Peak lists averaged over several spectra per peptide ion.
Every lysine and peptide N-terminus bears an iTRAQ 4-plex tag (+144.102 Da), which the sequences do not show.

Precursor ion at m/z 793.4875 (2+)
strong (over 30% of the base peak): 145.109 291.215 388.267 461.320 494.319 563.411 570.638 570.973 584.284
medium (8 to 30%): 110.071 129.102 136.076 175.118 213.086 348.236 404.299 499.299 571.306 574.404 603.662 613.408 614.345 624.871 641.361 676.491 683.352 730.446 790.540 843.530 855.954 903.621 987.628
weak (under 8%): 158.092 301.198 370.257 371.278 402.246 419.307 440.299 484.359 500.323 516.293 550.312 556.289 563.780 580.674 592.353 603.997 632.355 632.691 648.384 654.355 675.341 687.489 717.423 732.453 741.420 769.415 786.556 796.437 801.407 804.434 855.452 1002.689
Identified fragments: immonium Y at 136.076, whole tag at 145.109, y1 at 291.215, a3 at 556.289, y2 at 563.411, b3 at 584.284, internal LNLK at 613.408, b8^2 at 648.384, y3 at 676.491, b4 at 683.352, y4 at 790.540, b5 at 796.437, y5 at 903.621, y6 at 1002.689
Top hit: FYEVLNLKK [firm, 99%]
Modified residues: only the fixed ones; Formula: C68[13C]9H124N15[15N]3O17; Calculated monoisotopic mass: 1584.9605 Da; Matched intensity: 33%; Bonds covered: 6 of 8

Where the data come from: The material is from Plasmodium falciparum. Fragmentation was carried out by HCD.